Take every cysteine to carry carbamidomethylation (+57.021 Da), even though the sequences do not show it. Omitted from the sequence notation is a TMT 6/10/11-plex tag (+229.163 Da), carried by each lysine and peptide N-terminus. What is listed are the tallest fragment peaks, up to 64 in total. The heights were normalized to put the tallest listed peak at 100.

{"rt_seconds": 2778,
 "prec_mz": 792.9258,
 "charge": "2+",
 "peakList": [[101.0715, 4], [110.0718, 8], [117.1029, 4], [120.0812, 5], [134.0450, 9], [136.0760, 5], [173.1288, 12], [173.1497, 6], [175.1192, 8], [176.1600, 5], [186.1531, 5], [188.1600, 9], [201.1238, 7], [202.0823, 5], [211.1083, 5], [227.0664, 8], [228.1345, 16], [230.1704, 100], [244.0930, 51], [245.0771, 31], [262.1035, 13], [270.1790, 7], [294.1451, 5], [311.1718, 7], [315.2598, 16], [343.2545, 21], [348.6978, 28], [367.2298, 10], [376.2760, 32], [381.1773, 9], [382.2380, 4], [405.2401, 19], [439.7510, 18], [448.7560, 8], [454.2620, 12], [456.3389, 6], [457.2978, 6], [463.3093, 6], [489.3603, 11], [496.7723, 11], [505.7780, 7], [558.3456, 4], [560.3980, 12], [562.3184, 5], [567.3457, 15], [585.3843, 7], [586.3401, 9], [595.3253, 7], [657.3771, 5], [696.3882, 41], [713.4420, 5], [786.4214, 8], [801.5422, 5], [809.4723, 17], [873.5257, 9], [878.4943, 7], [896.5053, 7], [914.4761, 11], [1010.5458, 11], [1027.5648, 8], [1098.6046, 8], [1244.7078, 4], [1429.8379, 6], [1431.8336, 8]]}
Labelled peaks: {"134.0450": "y(1) +D", "262.1035": "y(2) +Q", "367.2298": "b(1) +H", "454.2620": "b(2) +S", "567.3457": "b(3) +L", "696.3882": "b(4) +E", "809.4723": "b(5) +L", "896.5053": "b(6) +S", "448.7560": "b(6) 2+", "1010.5458": "b(7) +N", "505.7780": "b(7) 2+", "562.3184": "b(8) 2+ +L", "244.0930": "y(2)-H2O", "245.0771": "y(2)-NH3", "878.4943": "b(6)-H2O", "439.7510": "b(6)-H2O 2+", "496.7723": "b(7)-H2O 2+", "101.0715": "Imm-Q", "110.0718": "Imm-H", "230.1704": "whole tag"}
Candidate peptides: {"HSLELSNLTVQD": "99%"}
PTMs: only the fixed ones; Calculated monoisotopic mass: 1583.8358 Da; Error: +0.8 ppm; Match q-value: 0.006; Source protein: Titin (Ttn, A2ASS6); Location: 4494-4505; Taxon: Mus musculus; Cleavage: one end was not made by the enzyme; Order not shown by the fragments: T9-V10

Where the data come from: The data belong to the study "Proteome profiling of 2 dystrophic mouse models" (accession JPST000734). Sample origin: Mus musculus. Sample details: strain: C57BL/6 background; material: tibialis anterior muscle; health: mixed: healthy and Duchenne muscular dystrophy models; time: 16 weeks of age; multiplexed genotypes: wild type, mdx, mdx52 (3 mice each); fraction: IEF fraction 50. The proteins underwent trypsin digestion. Setup: Q Exactive, HCD.